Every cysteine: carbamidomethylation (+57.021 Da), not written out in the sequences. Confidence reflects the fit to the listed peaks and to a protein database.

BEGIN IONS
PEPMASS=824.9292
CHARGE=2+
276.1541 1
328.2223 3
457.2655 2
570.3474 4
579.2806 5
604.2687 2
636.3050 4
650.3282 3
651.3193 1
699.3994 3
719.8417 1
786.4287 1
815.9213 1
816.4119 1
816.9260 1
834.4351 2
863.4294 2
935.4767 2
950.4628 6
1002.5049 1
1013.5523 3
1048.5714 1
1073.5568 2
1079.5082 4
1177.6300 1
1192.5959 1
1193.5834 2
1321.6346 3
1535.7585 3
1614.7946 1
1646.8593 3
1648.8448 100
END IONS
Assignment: LK(hib)ELESQVSCLEK (confidence 0.90)
Mods: hydroxyisobutyrylation on K2
Share of listed intensity explained: 83%
Backbone bonds with an ion: 8 of 12
Species: Mus musculus
Stretches of unproven order: Q7-V8, S9-L11, E12-K13
Peak identities: [(276.15, "y2"), (636.31, "y5"), (863.43, "y7"), (950.46, "y8"), (1079.51, "y9"), (1192.60, "y10"), (1321.63, "y11"), (1535.76, "y12"), (328.22, "b2"), (457.27, "b3"), (570.35, "b4"), (699.40, "b5"), (786.43, "b6"), (1013.55, "b8"), (815.92, "prec-18^2+"), (816.41, "prec-17^2+"), (1648.84, "prec")]

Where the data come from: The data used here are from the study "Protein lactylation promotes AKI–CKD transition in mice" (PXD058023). The biological source of the sample is Mus musculus. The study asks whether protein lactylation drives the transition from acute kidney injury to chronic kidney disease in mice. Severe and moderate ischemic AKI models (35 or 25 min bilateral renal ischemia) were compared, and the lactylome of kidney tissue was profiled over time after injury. Conditions of this sample: material: kidney. Proteins were proteolysed with trypsin. Acquisition was done on timsTOF Pro. Processing: isotope clusters collapsed and converted to charge 1; other peaks left as measured.